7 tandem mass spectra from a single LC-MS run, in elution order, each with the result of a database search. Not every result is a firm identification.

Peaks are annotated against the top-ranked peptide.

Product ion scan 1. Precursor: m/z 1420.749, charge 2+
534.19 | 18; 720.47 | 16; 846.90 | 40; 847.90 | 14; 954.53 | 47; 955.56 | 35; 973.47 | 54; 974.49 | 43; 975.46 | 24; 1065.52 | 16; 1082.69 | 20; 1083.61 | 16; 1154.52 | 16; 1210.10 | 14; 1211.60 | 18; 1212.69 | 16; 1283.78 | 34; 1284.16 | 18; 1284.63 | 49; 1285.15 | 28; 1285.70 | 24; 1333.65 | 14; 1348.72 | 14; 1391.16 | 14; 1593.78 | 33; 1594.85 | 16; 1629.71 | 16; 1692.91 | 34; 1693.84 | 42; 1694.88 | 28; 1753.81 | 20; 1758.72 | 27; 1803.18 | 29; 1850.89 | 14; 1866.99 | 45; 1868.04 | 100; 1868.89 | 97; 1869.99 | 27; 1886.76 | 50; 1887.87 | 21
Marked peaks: 1868.04: y12 | 1868.89: y12 iso1 | 973.47: b6 | 1886.76: b13 | 954.53: y5 | 955.56: y5 iso1 | 1758.72: b12 | 1887.87: b13 iso1 | 1082.69: y6 | 1211.60: y7 | 534.19: b2 | 1154.52: y16++ | 1083.61: y6 iso1 | 1212.69: y7 iso1 | 1065.52: y6-NH3 | 720.47: y3 | 1629.71: b11 | 1850.89: y12-NH3 | 1348.72: y8 | 1333.65: b17++
Candidates, best first:
* (tmtpro)-TQPNLDN(deam)C(cam)PFHEQPHLK(tmtpro)R [very weak, 25%]
* (tmtpro)-TQPN(deam)LDNC(cam)PFHEQPHLK(tmtpro)R [very weak, 20%]
* (tmtpro)-TQ(deam)PNLDNC(cam)PFHEQPHLK(tmtpro)R [very weak, 10%]
* (tmtpro)-TQPNLDNC(cam)PFHEQ(deam)PHLK(tmtpro)R [very weak, 5%]

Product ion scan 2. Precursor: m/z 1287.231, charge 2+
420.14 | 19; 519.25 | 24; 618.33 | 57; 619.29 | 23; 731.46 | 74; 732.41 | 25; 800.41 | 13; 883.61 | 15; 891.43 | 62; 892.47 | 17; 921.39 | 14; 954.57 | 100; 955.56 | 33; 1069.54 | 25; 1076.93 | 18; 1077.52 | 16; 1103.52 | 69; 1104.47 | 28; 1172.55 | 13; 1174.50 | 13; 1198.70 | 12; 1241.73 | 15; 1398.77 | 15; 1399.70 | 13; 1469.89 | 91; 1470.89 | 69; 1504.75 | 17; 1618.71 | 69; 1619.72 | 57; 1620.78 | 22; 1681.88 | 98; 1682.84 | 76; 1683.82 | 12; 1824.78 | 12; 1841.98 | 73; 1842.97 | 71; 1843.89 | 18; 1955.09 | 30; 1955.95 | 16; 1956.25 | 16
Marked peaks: 954.57: y3 | 1681.88: y10 | 1469.89: y8 | 1682.84: y10 iso1 | 731.46: b4 | 1841.98: y11 | 1842.97: y11 iso1 | 1103.52: b7 | 1618.71: b12 | 1470.89: y8 iso1 | 891.43: b5 | 618.33: b3 | 1619.72: b12 iso1 | 955.56: y3 iso1 | 1955.09: y12 | 1104.47: b7 iso1 | 1069.54: y4 | 732.41: b4 iso1 | 519.25: b2 | 619.29: b3 iso1 | 420.14: b1 | 1076.93: y14++ | 892.47: b5 iso1 | 1955.95: y12 iso1 | 1398.77: y7 | 883.61: y2 | 921.39: y11++ | 1399.70: y7 iso1 | 1174.50: b8 | 1198.70: y5
Candidates, best first:
* (tmtpro)-DVVIC(cam)PDASLEDAK(tmtpro)K(tmtpro) via the M+1 peak [very strong, 99%]
Chemical formula: C94[13C]21H193N21[15N]6O35S
Bonds covered: 11 of 14

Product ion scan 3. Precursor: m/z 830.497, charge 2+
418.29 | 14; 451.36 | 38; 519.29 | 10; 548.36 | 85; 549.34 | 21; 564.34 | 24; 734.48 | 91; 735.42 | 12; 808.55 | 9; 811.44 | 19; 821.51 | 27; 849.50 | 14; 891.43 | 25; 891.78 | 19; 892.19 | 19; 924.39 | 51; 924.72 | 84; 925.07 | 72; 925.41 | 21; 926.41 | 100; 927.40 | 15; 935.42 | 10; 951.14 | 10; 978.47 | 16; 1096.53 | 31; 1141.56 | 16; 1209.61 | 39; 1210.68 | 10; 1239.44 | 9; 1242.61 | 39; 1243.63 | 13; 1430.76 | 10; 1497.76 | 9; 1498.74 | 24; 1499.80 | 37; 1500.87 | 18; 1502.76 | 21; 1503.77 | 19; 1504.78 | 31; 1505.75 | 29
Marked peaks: 926.41: b5 | 734.48: y4 | 1242.61: y8 | 1209.61: b8 | 451.36: y1 | 1096.53: b7 | 821.51: precursor-H2O++ | 564.34: y2 | 811.44: b4 | 1141.56: y7 | 978.47: y6 | 927.40: b5 iso1 | 849.50: y5 | 418.29: b1 | 1243.63: y8 iso1 | 735.42: y4 iso1 | 519.29: b2 | 1210.68: b8 iso1
Candidates, best first:
* (tmtpro)-LTYEN(deam)GLLK(tmtpro) [very strong, 98%]
Chemical formula: C64[13C]14H128N12[15N]4O22
Bonds covered: 7 of 8

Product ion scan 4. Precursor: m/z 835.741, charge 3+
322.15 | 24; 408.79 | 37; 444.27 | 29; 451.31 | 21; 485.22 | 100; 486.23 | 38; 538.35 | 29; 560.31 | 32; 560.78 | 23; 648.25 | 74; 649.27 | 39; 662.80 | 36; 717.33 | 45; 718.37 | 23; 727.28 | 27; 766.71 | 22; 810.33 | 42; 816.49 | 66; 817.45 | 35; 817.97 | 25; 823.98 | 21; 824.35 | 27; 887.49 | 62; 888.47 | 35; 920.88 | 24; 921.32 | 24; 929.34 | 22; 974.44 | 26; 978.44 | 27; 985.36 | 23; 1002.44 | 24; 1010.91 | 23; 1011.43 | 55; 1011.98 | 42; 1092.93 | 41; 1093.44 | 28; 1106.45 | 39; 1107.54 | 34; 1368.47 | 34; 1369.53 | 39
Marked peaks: 485.22: y3 | 648.25: y4 | 816.49: b6 | 887.49: b7 | 1011.43: b17++ | 717.33: b5 | 810.33: y13++ | 1092.93: b18++ | 1106.45: y9 | 649.27: y4 iso1 | 486.23: y3 iso1 | 888.47: b7 iso1 | 817.45: b6 iso1 | 1107.54: y9 iso1 | 1368.47: y11 | 444.27: b7++ | 974.44: b8 | 1002.44: b17-H2O++ or b17-NH3++ | 921.32: y16-H2O++ | 920.88: b16-H2O++ or b16-NH3++ | 322.15: y2 | 718.37: b5 iso1 | 766.71: y12++ | 929.34: b16++
Candidates, best first:
* (tmtpro)-AAQAAVASYN(deam)M(ox)GSNSLYYFR [very weak, 25%]
* (tmtpro)-AAQAAVASYNM(ox)GSN(deam)SLYYFR [very weak, 15%]

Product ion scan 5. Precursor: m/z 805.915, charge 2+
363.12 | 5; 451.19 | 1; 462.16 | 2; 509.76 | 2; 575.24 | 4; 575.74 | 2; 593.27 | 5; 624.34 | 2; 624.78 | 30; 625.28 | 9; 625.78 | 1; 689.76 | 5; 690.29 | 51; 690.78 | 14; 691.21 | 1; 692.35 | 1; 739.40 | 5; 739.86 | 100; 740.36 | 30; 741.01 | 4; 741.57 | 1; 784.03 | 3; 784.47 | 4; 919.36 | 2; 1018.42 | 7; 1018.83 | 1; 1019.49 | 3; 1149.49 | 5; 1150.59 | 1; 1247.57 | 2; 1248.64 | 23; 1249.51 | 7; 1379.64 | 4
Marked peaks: 1248.64: b9 | 1018.42: b7 | 1249.51: b9 iso1 | 1149.49: b8 | 363.12: y3 | 593.27: y5 | 1379.64: b10 | 575.24: y5-H2O | 919.36: b6 | 462.16: y4 | 1150.59: b8 iso1
Candidates, best first:
* (tmtpro)-NLDSNAVMVMVN [strong, 90%]
Chemical formula: C61[13C]7H116N16[15N]2O22S2
Bonds covered: 5 of 11
Cleavage: one end was not made by the enzyme

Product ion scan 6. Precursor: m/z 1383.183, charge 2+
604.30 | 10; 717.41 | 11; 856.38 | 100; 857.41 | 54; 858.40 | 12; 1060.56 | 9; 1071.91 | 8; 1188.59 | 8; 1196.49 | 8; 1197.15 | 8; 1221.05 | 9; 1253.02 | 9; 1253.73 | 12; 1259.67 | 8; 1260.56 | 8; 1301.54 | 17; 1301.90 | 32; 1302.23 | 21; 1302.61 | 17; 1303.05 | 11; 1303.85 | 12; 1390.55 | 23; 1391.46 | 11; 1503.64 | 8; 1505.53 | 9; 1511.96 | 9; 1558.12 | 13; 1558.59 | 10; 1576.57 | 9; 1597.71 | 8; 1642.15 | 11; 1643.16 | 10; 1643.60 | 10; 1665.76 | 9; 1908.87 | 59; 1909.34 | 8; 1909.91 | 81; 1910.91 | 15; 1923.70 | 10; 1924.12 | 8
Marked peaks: 856.38: y7 | 1908.87: b14 | 857.41: y7 iso1 | 1390.55: y12 | 1391.46: y12 iso1 | 717.41: b3 | 1558.59: y14-H2O | 604.30: b2 | 1576.57: y14 | 1060.56: b6 | 1505.53: y13 | 1665.76: b12 | 1071.91: y19-H2O++ | 1259.67: b8 | 1188.59: b7 | 1260.56: b8 iso1
Candidates, best first:
* (tmtpro)-WLLSQQQADGSFQDPC(cam)PVLDR via the M+1 peak [moderate, 75%]
* (tmtpro)-WLLSQQQ(deam)ADGSFQDPC(cam)PVLDR [very weak, 10%]

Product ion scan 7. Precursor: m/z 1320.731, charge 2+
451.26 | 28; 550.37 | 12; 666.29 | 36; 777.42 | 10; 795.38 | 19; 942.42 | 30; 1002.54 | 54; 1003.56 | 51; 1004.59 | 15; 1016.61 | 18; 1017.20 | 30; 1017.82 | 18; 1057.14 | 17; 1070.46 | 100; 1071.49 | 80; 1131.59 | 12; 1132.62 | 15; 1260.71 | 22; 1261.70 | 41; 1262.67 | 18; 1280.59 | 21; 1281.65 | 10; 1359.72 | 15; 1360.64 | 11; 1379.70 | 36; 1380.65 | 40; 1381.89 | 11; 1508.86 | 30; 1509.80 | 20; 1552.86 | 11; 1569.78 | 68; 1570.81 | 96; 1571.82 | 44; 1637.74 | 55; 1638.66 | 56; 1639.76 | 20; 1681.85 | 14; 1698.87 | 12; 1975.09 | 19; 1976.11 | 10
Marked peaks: 1070.46: b6 | 1570.81: y11 | 1071.49: b6 iso1 | 1638.66: b11 iso1 | 1637.74: b11 | 1003.56: y6 | 1571.82: y11 iso1 | 1261.70: y8 | 666.29: b3 | 1379.70: b9 | 942.42: b5 | 1508.86: b10 | 451.26: y1 | 1280.59: b8 | 1509.80: b10 iso1 | 795.38: b4 | 1975.09: y14 | 1262.67: y8 iso1 | 1132.62: y7 | 1004.59: y6 iso1 | 1681.85: y12-NH3 | 1698.87: y12 | 550.37: y2 | 1552.86: y11-H2O | 1976.11: y14 iso1 | 777.42: y4 | 1281.65: b8 iso1
Candidates, best first:
* (tmtpro)-VFDEFQPLVEEPQ(deam)NLVK(tmtpro) [weak, 45%]
* (tmtpro)-VFDEFQPLVEEPQNLVK(tmtpro) via the M+1 peak [very weak, 25%]
* (tmtpro)-VFDEFQPLVEEPQN(deam)LVK(tmtpro) [very weak, 15%]
* (tmtpro)-VFDEFQ(deam)PLVEEPQNLVK(tmtpro) [very weak, 10%]

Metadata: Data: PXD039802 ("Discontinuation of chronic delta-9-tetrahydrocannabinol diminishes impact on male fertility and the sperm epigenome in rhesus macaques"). Species: Macaca mulatta. The sample: run type: fraction series; material: seminal fluid; mixed conditions: pre-THC, moderate THC, heavy THC and post-discontinuation samples plus pooled reference. Digestion of the proteins employed trypsin. Spectrometer: Orbitrap Fusion. Fragment masses are of low resolution, good to about 0.5 m/z.